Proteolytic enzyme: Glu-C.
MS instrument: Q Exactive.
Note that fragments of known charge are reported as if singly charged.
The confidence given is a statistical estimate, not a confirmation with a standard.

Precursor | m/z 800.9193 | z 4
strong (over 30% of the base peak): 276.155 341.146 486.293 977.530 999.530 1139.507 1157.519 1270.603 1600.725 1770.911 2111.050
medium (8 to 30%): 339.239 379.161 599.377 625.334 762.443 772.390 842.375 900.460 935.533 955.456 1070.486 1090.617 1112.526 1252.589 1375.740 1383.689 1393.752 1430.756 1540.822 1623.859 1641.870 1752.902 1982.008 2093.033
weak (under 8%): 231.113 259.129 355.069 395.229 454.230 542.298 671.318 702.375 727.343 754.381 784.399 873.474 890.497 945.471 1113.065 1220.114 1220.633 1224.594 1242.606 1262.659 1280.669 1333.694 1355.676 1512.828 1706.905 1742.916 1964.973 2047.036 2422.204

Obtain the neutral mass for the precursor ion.
From (m/z − 1.00728) × 4 we get 3199.648 Da.

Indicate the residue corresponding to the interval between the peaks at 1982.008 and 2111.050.
Gap: 129.042 | Match: glutamate (E) | Residue mass: 129.043

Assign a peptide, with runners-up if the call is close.
SKISSLM(+15.99)HVPPSLFTEPNEISQYLPIKE
Conf.: 99%

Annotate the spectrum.
259.129: y2-NH3; 276.155: y2; 339.239: internal-PIK; 341.146: internal-EPN; 379.161: internal-SQY; 395.229: internal-PPSL; 454.230: internal-PNEI; 486.293: y4; 542.298: internal-PPSLF; 599.377: y5; 762.443: y6; 873.474: y7-NH3; 890.497: y7; 900.460: b8; 935.533: b9-CH4SO; 977.530: y8; 999.530: b9; 1090.617: y9; 1220.114: b22++; 1262.659: b12-H2O; 1280.669: b12; 1333.694: y11; 1375.740: b13-H2O; 1393.752: b13; 1430.756: y12; 1512.828: a14; 1540.822: b14; 1623.859: b15-H2O; 1641.870: b15; 1706.905: b16-CH4SO; 1742.916: a16; 1752.902: b16-H2O; 1770.911: b16; 1964.973: b18-NH3; 1982.008: b18; 2093.033: b19-H2O; 2111.050: b19; 2422.204: b22-NH3

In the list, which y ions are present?
y2, y4, y5, y6, y7, y8, y9, y11 and y12.

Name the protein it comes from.
TIP41-like protein (TIPRL, O75663), residues 219 to 246.

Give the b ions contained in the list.
b8, b9, b12, b13, b14, b15, b16, b18, b19 and b22.

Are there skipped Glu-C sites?
1, C-terminal to E19.